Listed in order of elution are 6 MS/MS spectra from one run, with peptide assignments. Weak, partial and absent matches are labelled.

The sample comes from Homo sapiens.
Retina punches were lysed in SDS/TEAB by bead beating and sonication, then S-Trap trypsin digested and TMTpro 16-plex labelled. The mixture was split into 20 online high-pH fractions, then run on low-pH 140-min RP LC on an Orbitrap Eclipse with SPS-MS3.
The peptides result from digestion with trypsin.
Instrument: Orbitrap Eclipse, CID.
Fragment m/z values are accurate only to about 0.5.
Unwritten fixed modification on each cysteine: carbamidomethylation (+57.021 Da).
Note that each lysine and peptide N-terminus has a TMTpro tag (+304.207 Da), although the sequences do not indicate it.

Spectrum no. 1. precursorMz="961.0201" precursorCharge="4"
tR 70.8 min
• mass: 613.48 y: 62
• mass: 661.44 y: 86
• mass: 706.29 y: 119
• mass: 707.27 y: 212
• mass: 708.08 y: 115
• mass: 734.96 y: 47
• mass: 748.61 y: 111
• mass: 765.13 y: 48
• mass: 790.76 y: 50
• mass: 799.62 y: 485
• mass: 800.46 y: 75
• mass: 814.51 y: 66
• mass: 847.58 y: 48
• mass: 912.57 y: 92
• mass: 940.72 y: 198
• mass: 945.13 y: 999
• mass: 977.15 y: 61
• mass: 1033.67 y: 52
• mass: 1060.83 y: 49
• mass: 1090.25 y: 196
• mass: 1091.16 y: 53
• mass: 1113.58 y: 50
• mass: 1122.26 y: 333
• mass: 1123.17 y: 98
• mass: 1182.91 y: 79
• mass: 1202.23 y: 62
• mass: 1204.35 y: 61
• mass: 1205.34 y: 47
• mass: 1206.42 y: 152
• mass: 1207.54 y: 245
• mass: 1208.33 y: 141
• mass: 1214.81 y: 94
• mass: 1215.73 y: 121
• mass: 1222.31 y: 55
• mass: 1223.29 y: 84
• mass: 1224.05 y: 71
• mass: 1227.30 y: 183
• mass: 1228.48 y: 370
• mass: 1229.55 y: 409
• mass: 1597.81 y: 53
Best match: KLNFNGEGEPEELM[Oxidation]VDNWRPAQPLK picked at isotope +1
Certainty: confident
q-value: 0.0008
From protein: Carbonic anhydrase 2 (CA2, P00918)
Organism: Homo sapiens
Ion assignments:
• mass: 613.48 y: 62 ann: b5++
• mass: 661.44 y: 86 ann: y3
• mass: 706.29 y: 119 ann: b7++
• mass: 707.27 y: 212 ann: y9++
• mass: 708.08 y: 115 ann: unassigned
• mass: 734.96 y: 47 ann: b8++
• mass: 748.61 y: 111 ann: y16+++
• mass: 765.13 y: 48 ann: y10++
• mass: 790.76 y: 50 ann: unassigned
• mass: 799.62 y: 485 ann: b9++
• mass: 800.46 y: 75 ann: unassigned
• mass: 814.51 y: 66 ann: y11++
• mass: 847.58 y: 48 ann: unassigned
• mass: 912.57 y: 92 ann: b11++
• mass: 940.72 y: 198 ann: y6-NH3
• mass: 945.13 y: 999 ann: unassigned
• mass: 977.15 y: 61 ann: b12++
• mass: 1033.67 y: 52 ann: b13++
• mass: 1060.83 y: 49 ann: b22+++
• mass: 1090.25 y: 196 ann: unassigned
• mass: 1091.16 y: 53 ann: unassigned
• mass: 1113.58 y: 50 ann: unassigned
• mass: 1122.26 y: 333 ann: y16++
• mass: 1123.17 y: 98 ann: unassigned
• mass: 1182.91 y: 79 ann: unassigned
• mass: 1202.23 y: 62 ann: unassigned
• mass: 1204.35 y: 61 ann: unassigned
• mass: 1205.34 y: 47 ann: unassigned
• mass: 1206.42 y: 152 ann: y18-H2O++ or y18-NH3++
• mass: 1207.54 y: 245 ann: unassigned
• mass: 1208.33 y: 141 ann: unassigned
• mass: 1214.81 y: 94 ann: unassigned
• mass: 1215.73 y: 121 ann: unassigned
• mass: 1222.31 y: 55 ann: unassigned
• mass: 1223.29 y: 84 ann: unassigned
• mass: 1224.05 y: 71 ann: unassigned
• mass: 1227.30 y: 183 ann: unassigned
• mass: 1228.48 y: 370 ann: unassigned
• mass: 1229.55 y: 409 ann: unassigned
• mass: 1597.81 y: 53 ann: b9

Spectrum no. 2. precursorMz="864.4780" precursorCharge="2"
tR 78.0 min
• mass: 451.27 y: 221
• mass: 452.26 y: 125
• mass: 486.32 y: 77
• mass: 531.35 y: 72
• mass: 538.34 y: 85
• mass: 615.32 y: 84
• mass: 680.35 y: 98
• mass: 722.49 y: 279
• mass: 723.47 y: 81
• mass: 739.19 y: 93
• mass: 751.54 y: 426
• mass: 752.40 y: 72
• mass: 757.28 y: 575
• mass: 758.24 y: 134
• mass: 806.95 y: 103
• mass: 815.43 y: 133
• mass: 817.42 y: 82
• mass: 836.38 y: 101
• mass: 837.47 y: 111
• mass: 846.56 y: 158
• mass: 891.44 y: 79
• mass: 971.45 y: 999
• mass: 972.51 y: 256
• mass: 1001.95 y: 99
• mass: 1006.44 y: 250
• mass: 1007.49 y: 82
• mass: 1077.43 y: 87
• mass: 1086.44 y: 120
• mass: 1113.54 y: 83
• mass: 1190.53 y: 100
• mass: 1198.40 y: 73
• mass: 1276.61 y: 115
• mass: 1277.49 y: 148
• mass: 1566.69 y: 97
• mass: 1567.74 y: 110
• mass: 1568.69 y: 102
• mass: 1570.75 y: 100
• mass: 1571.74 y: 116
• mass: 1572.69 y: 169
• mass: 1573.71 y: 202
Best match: FYFEN[Deamidated]ALSK
Certainty: confident
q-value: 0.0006
From protein: Calcium/calmodulin-dependent protein kinase type II subunit delta (CAMK2D, Q13557)
Organism: Homo sapiens
Ion assignments:
• mass: 451.27 y: 221 ann: y1
• mass: 452.26 y: 125 ann: b1
• mass: 486.32 y: 77 ann: unassigned
• mass: 531.35 y: 72 ann: unassigned
• mass: 538.34 y: 85 ann: y2
• mass: 615.32 y: 84 ann: b2
• mass: 680.35 y: 98 ann: unassigned
• mass: 722.49 y: 279 ann: y4
• mass: 723.47 y: 81 ann: y4 isotope
• mass: 739.19 y: 93 ann: unassigned
• mass: 751.54 y: 426 ann: unassigned
• mass: 752.40 y: 72 ann: unassigned
• mass: 757.28 y: 575 ann: unassigned
• mass: 758.24 y: 134 ann: unassigned
• mass: 806.95 y: 103 ann: unassigned
• mass: 815.43 y: 133 ann: unassigned
• mass: 817.42 y: 82 ann: unassigned
• mass: 836.38 y: 101 ann: unassigned
• mass: 837.47 y: 111 ann: y5
• mass: 846.56 y: 158 ann: unassigned
• mass: 891.44 y: 79 ann: b4
• mass: 971.45 y: 999 ann: unassigned
• mass: 972.51 y: 256 ann: unassigned
• mass: 1001.95 y: 99 ann: unassigned
• mass: 1006.44 y: 250 ann: b5
• mass: 1007.49 y: 82 ann: b5 isotope
• mass: 1077.43 y: 87 ann: b6
• mass: 1086.44 y: 120 ann: unassigned
• mass: 1113.54 y: 83 ann: y7
• mass: 1190.53 y: 100 ann: b7
• mass: 1198.40 y: 73 ann: unassigned
• mass: 1276.61 y: 115 ann: y8
• mass: 1277.49 y: 148 ann: b8
• mass: 1566.69 y: 97 ann: unassigned
• mass: 1567.74 y: 110 ann: unassigned
• mass: 1568.69 y: 102 ann: unassigned
• mass: 1570.75 y: 100 ann: unassigned
• mass: 1571.74 y: 116 ann: unassigned
• mass: 1572.69 y: 169 ann: unassigned
• mass: 1573.71 y: 202 ann: unassigned

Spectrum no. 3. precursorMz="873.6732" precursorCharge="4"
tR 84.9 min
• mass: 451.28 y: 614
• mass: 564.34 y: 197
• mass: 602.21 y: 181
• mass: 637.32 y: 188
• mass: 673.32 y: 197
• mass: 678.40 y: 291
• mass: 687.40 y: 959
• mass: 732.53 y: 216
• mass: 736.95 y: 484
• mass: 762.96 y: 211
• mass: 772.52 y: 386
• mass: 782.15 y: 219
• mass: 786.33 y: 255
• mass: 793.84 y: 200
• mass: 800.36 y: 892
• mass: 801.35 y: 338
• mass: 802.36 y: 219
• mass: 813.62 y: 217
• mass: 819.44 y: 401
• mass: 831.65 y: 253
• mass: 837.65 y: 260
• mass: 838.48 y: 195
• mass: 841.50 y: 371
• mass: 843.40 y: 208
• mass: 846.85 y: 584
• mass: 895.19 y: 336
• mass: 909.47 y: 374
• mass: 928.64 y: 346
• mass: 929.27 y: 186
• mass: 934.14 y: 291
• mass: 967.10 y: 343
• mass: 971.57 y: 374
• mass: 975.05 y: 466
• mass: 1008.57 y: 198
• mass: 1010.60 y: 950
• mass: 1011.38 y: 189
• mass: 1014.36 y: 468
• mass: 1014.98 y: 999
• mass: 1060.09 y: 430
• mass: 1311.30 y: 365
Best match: TCAYAPSGNFVACGGLDNMCSIYNLK
Certainty: probable
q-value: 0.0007
From protein: Guanine nucleotide-binding protein G(I)/G(S)/G(T) subunit beta-3 (GNB3, P16520)
Organism: Homo sapiens
Ion assignments:
• mass: 451.28 y: 614 ann: y1
• mass: 564.34 y: 197 ann: y2
• mass: 602.21 y: 181 ann: unassigned
• mass: 637.32 y: 188 ann: b3
• mass: 673.32 y: 197 ann: unassigned
• mass: 678.40 y: 291 ann: y3
• mass: 687.40 y: 959 ann: unassigned
• mass: 732.53 y: 216 ann: unassigned
• mass: 736.95 y: 484 ann: unassigned
• mass: 762.96 y: 211 ann: unassigned
• mass: 772.52 y: 386 ann: unassigned
• mass: 782.15 y: 219 ann: unassigned
• mass: 786.33 y: 255 ann: unassigned
• mass: 793.84 y: 200 ann: unassigned
• mass: 800.36 y: 892 ann: b4
• mass: 801.35 y: 338 ann: b4 isotope
• mass: 802.36 y: 219 ann: unassigned
• mass: 813.62 y: 217 ann: unassigned
• mass: 819.44 y: 401 ann: unassigned
• mass: 831.65 y: 253 ann: unassigned
• mass: 837.65 y: 260 ann: unassigned
• mass: 838.48 y: 195 ann: unassigned
• mass: 841.50 y: 371 ann: y4
• mass: 843.40 y: 208 ann: b13-H2O++ or a5
• mass: 846.85 y: 584 ann: unassigned
• mass: 895.19 y: 336 ann: y13++
• mass: 909.47 y: 374 ann: b15++
• mass: 928.64 y: 346 ann: unassigned
• mass: 929.27 y: 186 ann: unassigned
• mass: 934.14 y: 291 ann: unassigned
• mass: 967.10 y: 343 ann: unassigned
• mass: 971.57 y: 374 ann: unassigned
• mass: 975.05 y: 466 ann: y14++
• mass: 1008.57 y: 198 ann: unassigned
• mass: 1010.60 y: 950 ann: y15++
• mass: 1011.38 y: 189 ann: unassigned
• mass: 1014.36 y: 468 ann: unassigned
• mass: 1014.98 y: 999 ann: unassigned
• mass: 1060.09 y: 430 ann: y16++
• mass: 1311.30 y: 365 ann: y21++

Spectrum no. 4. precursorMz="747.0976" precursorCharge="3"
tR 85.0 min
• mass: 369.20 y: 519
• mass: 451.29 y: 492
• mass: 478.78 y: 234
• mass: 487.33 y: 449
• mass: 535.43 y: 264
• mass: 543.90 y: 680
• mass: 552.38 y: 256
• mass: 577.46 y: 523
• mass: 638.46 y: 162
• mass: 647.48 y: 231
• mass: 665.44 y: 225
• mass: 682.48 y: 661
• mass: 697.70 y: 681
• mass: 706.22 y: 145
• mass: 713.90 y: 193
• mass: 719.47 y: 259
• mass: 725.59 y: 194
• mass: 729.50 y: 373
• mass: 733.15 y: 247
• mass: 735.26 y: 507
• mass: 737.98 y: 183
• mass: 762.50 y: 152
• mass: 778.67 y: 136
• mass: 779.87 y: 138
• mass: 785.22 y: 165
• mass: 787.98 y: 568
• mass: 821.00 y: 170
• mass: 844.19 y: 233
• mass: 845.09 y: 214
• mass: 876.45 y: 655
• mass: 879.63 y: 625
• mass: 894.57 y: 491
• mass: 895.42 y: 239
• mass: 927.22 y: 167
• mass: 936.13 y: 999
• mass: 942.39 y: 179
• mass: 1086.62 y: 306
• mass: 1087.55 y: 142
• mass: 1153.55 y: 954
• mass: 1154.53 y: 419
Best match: SISGLNPLPNPSYLLPPR
Certainty: probable
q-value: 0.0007
From protein: Alpha-internexin (INA, Q16352)
Organism: Homo sapiens
Ion assignments:
• mass: 369.20 y: 519 ann: y3
• mass: 451.29 y: 492 ann: unassigned
• mass: 478.78 y: 234 ann: unassigned
• mass: 487.33 y: 449 ann: b2-H2O or b7++
• mass: 535.43 y: 264 ann: unassigned
• mass: 543.90 y: 680 ann: unassigned
• mass: 552.38 y: 256 ann: unassigned
• mass: 577.46 y: 523 ann: y10++
• mass: 638.46 y: 162 ann: unassigned
• mass: 647.48 y: 231 ann: unassigned
• mass: 665.44 y: 225 ann: unassigned
• mass: 682.48 y: 661 ann: y12++
• mass: 697.70 y: 681 ann: b11++
• mass: 706.22 y: 145 ann: unassigned
• mass: 713.90 y: 193 ann: unassigned
• mass: 719.47 y: 259 ann: unassigned
• mass: 725.59 y: 194 ann: unassigned
• mass: 729.50 y: 373 ann: unassigned
• mass: 733.15 y: 247 ann: unassigned
• mass: 735.26 y: 507 ann: unassigned
• mass: 737.98 y: 183 ann: unassigned
• mass: 762.50 y: 152 ann: b5
• mass: 778.67 y: 136 ann: unassigned
• mass: 779.87 y: 138 ann: unassigned
• mass: 785.22 y: 165 ann: unassigned
• mass: 787.98 y: 568 ann: unassigned
• mass: 821.00 y: 170 ann: unassigned
• mass: 844.19 y: 233 ann: unassigned
• mass: 845.09 y: 214 ann: unassigned
• mass: 876.45 y: 655 ann: b6
• mass: 879.63 y: 625 ann: b14++
• mass: 894.57 y: 491 ann: unassigned
• mass: 895.42 y: 239 ann: unassigned
• mass: 927.22 y: 167 ann: b15-H2O++
• mass: 936.13 y: 999 ann: b15++
• mass: 942.39 y: 179 ann: y8
• mass: 1086.62 y: 306 ann: b8
• mass: 1087.55 y: 142 ann: b8 isotope
• mass: 1153.55 y: 954 ann: y10
• mass: 1154.53 y: 419 ann: y10 isotope

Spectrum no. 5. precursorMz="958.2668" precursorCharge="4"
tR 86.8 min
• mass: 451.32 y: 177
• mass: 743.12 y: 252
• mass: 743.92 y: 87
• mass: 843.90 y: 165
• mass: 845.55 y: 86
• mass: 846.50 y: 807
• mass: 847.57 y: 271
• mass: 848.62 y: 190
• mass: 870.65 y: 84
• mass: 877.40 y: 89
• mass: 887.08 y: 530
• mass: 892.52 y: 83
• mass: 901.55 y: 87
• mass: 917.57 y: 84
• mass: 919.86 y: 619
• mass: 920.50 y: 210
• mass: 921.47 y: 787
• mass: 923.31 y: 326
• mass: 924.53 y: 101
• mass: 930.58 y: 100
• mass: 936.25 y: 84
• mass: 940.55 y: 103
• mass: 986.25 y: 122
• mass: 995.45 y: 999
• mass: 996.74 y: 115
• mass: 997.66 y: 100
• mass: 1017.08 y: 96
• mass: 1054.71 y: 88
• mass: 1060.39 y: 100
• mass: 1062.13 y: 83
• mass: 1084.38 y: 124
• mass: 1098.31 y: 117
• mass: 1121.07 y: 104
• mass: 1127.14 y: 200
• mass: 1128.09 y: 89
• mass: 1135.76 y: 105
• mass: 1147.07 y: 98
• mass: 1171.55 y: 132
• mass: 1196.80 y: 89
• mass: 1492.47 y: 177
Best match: SQSSNDTFPTAM[Oxidation]HIAAAIEVHEVLLPGLQK picked at isotope +1
Certainty: probable
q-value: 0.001
From protein: Fumarate hydratase, mitochondrial (FH, P07954)
Organism: Homo sapiens
Ion assignments:
• mass: 451.32 y: 177 ann: y1
• mass: 743.12 y: 252 ann: unassigned
• mass: 743.92 y: 87 ann: unassigned
• mass: 843.90 y: 165 ann: b21+++
• mass: 845.55 y: 86 ann: unassigned
• mass: 846.50 y: 807 ann: y5
• mass: 847.57 y: 271 ann: y5 isotope
• mass: 848.62 y: 190 ann: unassigned
• mass: 870.65 y: 84 ann: unassigned
• mass: 877.40 y: 89 ann: unassigned
• mass: 887.08 y: 530 ann: y22+++ or b22+++
• mass: 892.52 y: 83 ann: unassigned
• mass: 901.55 y: 87 ann: unassigned
• mass: 917.57 y: 84 ann: unassigned
• mass: 919.86 y: 619 ann: b23+++ or b14++
• mass: 920.50 y: 210 ann: unassigned
• mass: 921.47 y: 787 ann: unassigned
• mass: 923.31 y: 326 ann: b6
• mass: 924.53 y: 101 ann: unassigned
• mass: 930.58 y: 100 ann: unassigned
• mass: 936.25 y: 84 ann: unassigned
• mass: 940.55 y: 103 ann: unassigned
• mass: 986.25 y: 122 ann: unassigned
• mass: 995.45 y: 999 ann: b25+++
• mass: 996.74 y: 115 ann: y16++
• mass: 997.66 y: 100 ann: unassigned
• mass: 1017.08 y: 96 ann: b17-H2O++
• mass: 1054.71 y: 88 ann: y7-H2O
• mass: 1060.39 y: 100 ann: unassigned
• mass: 1062.13 y: 83 ann: unassigned
• mass: 1084.38 y: 124 ann: b28+++
• mass: 1098.31 y: 117 ann: unassigned
• mass: 1121.07 y: 104 ann: unassigned
• mass: 1127.14 y: 200 ann: b29+++
• mass: 1128.09 y: 89 ann: unassigned
• mass: 1135.76 y: 105 ann: unassigned
• mass: 1147.07 y: 98 ann: b19++
• mass: 1171.55 y: 132 ann: b8
• mass: 1196.80 y: 89 ann: b20++
• mass: 1492.47 y: 177 ann: b25++

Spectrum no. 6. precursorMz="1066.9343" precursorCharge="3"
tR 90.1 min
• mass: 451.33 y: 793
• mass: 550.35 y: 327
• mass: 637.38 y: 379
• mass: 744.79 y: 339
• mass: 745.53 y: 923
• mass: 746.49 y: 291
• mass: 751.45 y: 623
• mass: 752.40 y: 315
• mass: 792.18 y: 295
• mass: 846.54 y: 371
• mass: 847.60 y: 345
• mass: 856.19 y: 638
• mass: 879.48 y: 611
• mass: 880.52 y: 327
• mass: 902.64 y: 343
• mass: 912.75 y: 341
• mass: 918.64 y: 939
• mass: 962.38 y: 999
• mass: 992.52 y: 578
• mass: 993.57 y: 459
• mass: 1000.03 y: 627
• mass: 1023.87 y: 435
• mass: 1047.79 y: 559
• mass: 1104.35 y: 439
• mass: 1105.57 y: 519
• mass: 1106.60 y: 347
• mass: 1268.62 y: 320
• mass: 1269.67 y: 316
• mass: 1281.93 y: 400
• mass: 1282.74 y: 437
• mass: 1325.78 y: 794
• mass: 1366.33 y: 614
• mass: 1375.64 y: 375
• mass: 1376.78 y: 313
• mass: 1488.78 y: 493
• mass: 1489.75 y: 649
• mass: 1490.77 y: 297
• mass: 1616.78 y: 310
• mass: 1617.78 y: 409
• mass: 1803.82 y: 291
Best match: IITITGTQDQIQN[Deamidated]AQYLLQNSVK
Certainty: likely
Alternative assignments: IITITGTQDQIQNAQ[Deamidated]YLLQNSVK [unlikely]; IITITGTQDQIQ[Deamidated]NAQYLLQNSVK [unlikely]
From protein: Heterogeneous nuclear ribonucleoprotein K (HNRNPK, P61978)
Organism: Homo sapiens
Ion assignments, taking the likeliest candidate:
• mass: 451.33 y: 793 ann: y1
• mass: 550.35 y: 327 ann: y2
• mass: 637.38 y: 379 ann: y3
• mass: 744.79 y: 339 ann: b11++
• mass: 745.53 y: 923 ann: b4
• mass: 746.49 y: 291 ann: b4 isotope
• mass: 751.45 y: 623 ann: y4
• mass: 752.40 y: 315 ann: y4 isotope
• mass: 792.18 y: 295 ann: y11++
• mass: 846.54 y: 371 ann: b5
• mass: 847.60 y: 345 ann: unassigned
• mass: 856.19 y: 638 ann: y12++
• mass: 879.48 y: 611 ann: y5
• mass: 880.52 y: 327 ann: y5 isotope
• mass: 902.64 y: 343 ann: unassigned
• mass: 912.75 y: 341 ann: y13++
• mass: 918.64 y: 939 ann: unassigned
• mass: 962.38 y: 999 ann: unassigned
• mass: 992.52 y: 578 ann: y6
• mass: 993.57 y: 459 ann: y6 isotope
• mass: 1000.03 y: 627 ann: unassigned
• mass: 1023.87 y: 435 ann: unassigned
• mass: 1047.79 y: 559 ann: b16++
• mass: 1104.35 y: 439 ann: b17++
• mass: 1105.57 y: 519 ann: y7
• mass: 1106.60 y: 347 ann: y7 isotope
• mass: 1268.62 y: 320 ann: y8
• mass: 1269.67 y: 316 ann: y8 isotope
• mass: 1281.93 y: 400 ann: b20++
• mass: 1282.74 y: 437 ann: unassigned
• mass: 1325.78 y: 794 ann: unassigned
• mass: 1366.33 y: 614 ann: unassigned
• mass: 1375.64 y: 375 ann: b10
• mass: 1376.78 y: 313 ann: b10 isotope
• mass: 1488.78 y: 493 ann: b11
• mass: 1489.75 y: 649 ann: unassigned
• mass: 1490.77 y: 297 ann: unassigned
• mass: 1616.78 y: 310 ann: b12
• mass: 1617.78 y: 409 ann: unassigned
• mass: 1803.82 y: 291 ann: unassigned